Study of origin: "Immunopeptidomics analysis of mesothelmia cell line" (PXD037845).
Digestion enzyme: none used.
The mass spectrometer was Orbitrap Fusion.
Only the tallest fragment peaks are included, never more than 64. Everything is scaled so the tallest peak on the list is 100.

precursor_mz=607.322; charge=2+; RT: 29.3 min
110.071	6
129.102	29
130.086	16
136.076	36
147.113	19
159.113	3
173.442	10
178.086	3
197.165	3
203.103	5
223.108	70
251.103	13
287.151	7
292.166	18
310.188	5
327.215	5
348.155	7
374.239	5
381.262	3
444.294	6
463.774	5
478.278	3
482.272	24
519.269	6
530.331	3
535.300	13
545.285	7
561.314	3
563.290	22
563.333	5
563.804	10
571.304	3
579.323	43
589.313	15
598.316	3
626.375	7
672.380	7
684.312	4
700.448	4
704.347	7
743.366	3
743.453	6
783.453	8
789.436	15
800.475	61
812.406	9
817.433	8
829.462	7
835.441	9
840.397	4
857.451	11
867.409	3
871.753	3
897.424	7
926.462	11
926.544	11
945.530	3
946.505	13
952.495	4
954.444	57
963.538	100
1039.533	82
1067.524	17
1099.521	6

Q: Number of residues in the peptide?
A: Residues: 12.

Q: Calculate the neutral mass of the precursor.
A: The m/z less the proton mass (1.00728), all multiplied by 2, is 1212.629 Da.

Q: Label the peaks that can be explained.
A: 129.102 [y1-H2O+]; 130.086 [y1-NH3+]; 136.076 [immonium Y]; 147.113 [y1+]; 223.108 [a2+]; 251.103 [b2+]; 374.239 [y4+]; 482.272 [y10++]; 530.331 [y6+]; 563.804 [y11++]; 598.316 [parent-H2O++]; 684.312 [b6+]; 743.453 [y8+]; 783.453 [y9-NH3+]; 800.475 [y9+]; 812.406 [a8+]; 840.397 [b8+]; 897.424 [b9+]; 946.505 [y10-NH3+]; 954.444 [b10+]; 963.538 [y10+]; 1039.533 [a11+]; 1067.524 [b11+]

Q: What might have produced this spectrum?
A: SYYGGRGVGGIK
Confidence: confident

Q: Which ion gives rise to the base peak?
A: The ion y10+ accounts for m/z 963.538: the last 10 residues (YGGRGVGGIK), charge 1+.

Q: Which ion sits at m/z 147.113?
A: Assignment for m/z 147.113: y1+, i.e. the last residue (K), charge 1+.

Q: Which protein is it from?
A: Anthrax toxin receptor 1 (ANTXR1, Q9H6X2), residues 381 to 392; the same sequence is also encoded elsewhere (other genes: 1).

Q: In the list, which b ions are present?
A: b2, b6, b8, b9, b10 and b11.